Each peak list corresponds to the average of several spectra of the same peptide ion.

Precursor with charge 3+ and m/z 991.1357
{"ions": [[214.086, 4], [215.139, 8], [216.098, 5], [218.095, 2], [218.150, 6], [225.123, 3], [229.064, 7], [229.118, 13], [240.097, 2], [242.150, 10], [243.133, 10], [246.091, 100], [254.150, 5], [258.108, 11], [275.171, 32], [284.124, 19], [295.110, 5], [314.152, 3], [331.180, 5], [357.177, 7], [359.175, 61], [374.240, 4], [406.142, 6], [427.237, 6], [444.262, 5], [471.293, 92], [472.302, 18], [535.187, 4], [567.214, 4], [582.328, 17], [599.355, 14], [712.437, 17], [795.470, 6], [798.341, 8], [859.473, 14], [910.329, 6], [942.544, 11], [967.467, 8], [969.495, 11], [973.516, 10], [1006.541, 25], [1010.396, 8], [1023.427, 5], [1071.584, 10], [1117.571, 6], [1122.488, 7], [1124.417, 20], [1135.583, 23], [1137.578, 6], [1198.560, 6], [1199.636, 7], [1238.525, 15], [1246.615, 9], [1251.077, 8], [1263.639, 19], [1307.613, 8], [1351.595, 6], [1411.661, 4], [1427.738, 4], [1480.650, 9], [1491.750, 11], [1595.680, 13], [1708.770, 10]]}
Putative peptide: MNIIN(+0.98)GGEHADNNVDIQEFM(+15.99)IQPVGAK - 0.80; or MNIINGGEHADN(+0.98)NVDIQEFM(+15.99)IQPVGAK - 0.10; or MNIINGGEHADNN(+0.98)VDIQEFM(+15.99)IQPVGAK - 0.10
Localization is not certain.
Marked peaks (top candidate):
218.150  y2+
275.171  y3+
374.240  y4+
471.293  y5+
599.355  y6+
712.437  y7+
859.473  y8+
1006.541  y9+
1135.583  y10+
1263.639  y11+
1491.750  y13+
246.091  b2+
359.175  b3+
1480.650  b14+
1595.680  b15+
798.341  b15++
1708.770  b16+
582.328  y6-NH3+
795.470  y8-CH4SO+
942.544  y9-CH4SO+
1071.584  y10-CH4SO+
1117.571  y10-H2O+
1199.636  y11-CH4SO+
1246.615  y11-NH3+
1427.738  y13-CH4SO+
229.064  b2-NH3+
218.095  a2+
331.180  a3+
229.118  int(IN(+0.98))
240.097  int(QE-H2O)
242.150  int(IQ)
254.150  int(PVG)
258.108  int(QE)
295.110  int(FM(+15.99))
357.177  int(DIQ)
472.302  y5+ iso1

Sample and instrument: Source organism: Escherichia coli. The method of fragmentation was HCD.